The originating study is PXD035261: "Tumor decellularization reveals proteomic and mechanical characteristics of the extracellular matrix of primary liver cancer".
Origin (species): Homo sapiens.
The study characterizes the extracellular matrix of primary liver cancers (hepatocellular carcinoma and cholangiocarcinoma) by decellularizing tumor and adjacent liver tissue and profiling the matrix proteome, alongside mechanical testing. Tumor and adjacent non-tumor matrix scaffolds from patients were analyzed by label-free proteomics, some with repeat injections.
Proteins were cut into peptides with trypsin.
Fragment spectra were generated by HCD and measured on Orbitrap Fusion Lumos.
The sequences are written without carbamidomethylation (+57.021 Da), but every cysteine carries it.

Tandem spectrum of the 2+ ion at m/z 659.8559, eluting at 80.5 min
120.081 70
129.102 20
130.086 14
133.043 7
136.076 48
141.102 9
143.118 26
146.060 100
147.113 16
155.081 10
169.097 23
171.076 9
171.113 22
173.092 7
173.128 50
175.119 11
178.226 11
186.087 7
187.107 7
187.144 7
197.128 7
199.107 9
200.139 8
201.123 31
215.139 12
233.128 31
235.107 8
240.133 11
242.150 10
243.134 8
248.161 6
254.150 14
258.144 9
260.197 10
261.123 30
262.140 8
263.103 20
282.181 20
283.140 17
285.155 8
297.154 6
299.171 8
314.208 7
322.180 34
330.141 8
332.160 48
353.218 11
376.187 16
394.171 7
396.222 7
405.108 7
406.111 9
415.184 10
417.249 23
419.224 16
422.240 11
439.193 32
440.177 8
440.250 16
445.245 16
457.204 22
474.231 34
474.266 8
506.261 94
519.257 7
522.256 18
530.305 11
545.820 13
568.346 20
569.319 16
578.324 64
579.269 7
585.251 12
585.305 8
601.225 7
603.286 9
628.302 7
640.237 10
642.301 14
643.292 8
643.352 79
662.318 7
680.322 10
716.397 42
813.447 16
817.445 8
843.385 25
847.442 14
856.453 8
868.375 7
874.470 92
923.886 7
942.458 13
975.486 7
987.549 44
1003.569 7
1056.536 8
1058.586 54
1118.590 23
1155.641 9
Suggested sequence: YPAIGTPIPFDK (confidence 99%)
Modified residues: none | Formula: C64H95N13O17 | Calculated mass: 1317.6969 Da | Precursor mass error: +0.3 ppm | Share of listed intensity explained: 43% | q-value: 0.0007 | Species: Homo sapiens | Residues the ladder does not order: P7-I8, P9-F10
Assignments: 147.113 -> y1 +K | 262.140 -> y2 +D | 506.261 -> y4 +PF | 716.397 -> y6 +PI | 817.445 -> y7 +T | 874.470 -> y8 +G | 987.549 -> y9 +I | 1058.586 -> y10 +A | 1155.641 -> y11 +P | 578.324 -> y11^2+ | 261.123 -> b2 +YP | 332.160 -> b3 +A | 445.245 -> b4 +I | 813.447 -> b8 | 129.102 -> y1-H2O | 130.086 -> y1-NH3 | 856.453 -> y8-H2O | 569.319 -> y11-H2O^2+ | 585.305 -> b6-H2O | 233.128 -> a2 | 417.249 -> a4 | 242.150 -> AIG internal | 282.181 -> PAI internal | 440.250 -> PAIGT internal | 120.081 -> imm F | 136.076 -> imm Y